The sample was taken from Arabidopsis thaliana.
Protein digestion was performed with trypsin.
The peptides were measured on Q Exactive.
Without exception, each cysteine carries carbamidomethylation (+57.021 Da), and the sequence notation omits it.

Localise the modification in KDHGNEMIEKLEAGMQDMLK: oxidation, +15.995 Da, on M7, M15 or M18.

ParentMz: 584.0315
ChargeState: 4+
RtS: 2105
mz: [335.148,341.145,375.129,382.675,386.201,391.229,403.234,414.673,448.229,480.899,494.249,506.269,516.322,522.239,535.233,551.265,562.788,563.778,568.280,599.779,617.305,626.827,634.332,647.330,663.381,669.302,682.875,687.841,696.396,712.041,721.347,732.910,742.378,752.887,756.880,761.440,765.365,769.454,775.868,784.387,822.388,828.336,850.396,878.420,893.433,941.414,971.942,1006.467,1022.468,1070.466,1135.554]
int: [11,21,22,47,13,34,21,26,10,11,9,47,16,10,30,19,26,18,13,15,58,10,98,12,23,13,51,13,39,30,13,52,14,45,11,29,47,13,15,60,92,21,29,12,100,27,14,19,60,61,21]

ion(s): y7 at 822.388, y8 at 893.433 and b9 at 1070.466 | fits: M7 | does not fit: M15. y5 at 634.332, y7 at 822.388 and y8 at 893.433 can be explained by M7 but not by M18. The site is M7: KDHGNEM(+15.99)IEKLEAGMQDMLK.

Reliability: confident, 99%
Fragment ions: 506.269 is y4, 634.332 is y5, 765.365 is y6, 822.388 is y7, 893.433 is y8, 1022.468 is y9, 1135.554 is y10, 568.280 is y10++, 341.145 is b6++, 828.336 is b7, 414.673 is b7++, 941.414 is b8, 1070.466 is b9, 599.779 is b10++, 480.899 is b12+++, 850.396 is b15++, 971.942 is b17++, 617.305 is y5-NH3, 687.841 is y12-H2O++, 535.233 is b5-NH3, 1006.467 is b9-CH4SO, 775.868 is b14-H2O++